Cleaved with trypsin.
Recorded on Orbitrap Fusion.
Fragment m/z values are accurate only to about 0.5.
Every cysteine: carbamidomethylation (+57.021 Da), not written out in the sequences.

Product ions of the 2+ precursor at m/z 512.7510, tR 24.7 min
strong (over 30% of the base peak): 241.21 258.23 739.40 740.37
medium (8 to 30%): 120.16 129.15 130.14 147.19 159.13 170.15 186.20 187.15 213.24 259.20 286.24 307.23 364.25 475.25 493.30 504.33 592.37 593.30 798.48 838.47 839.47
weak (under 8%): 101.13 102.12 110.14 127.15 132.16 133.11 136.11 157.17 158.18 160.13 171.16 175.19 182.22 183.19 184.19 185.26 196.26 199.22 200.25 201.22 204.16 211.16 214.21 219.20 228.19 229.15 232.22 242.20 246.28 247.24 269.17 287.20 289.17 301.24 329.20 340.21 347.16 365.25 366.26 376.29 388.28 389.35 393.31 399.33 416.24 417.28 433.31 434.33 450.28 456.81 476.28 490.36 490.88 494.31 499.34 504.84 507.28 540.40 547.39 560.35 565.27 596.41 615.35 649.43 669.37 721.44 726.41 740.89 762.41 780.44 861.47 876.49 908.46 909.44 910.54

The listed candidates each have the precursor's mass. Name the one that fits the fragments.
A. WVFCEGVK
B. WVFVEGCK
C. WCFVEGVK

B. Compare the matched b and y ions: 8 for A, 10 for B and 6 for C.

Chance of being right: 0.99
Identified fragments: 120.16 [Imm-F]; 129.15 [y1-18]; 130.14 [y1-17]; 147.19 [y1]; 247.24 [y4^2]; 258.23 [a2]; 286.24 [b2]; 307.23 [y2]; 347.16 [y3-17]; 364.25 [y3]; 365.25 [y3 M+1]; 433.31 [b3]; 434.33 [b3 M+1]; 475.25 [y4-18]; 493.30 [y4]; 494.31 [y4 M+1]; 592.37 [y5]; 593.30 [y5 M+1]; 739.40 [y6]; 740.37 [y6 M+1]; 838.47 [y7]; 839.47 [y7 M+1]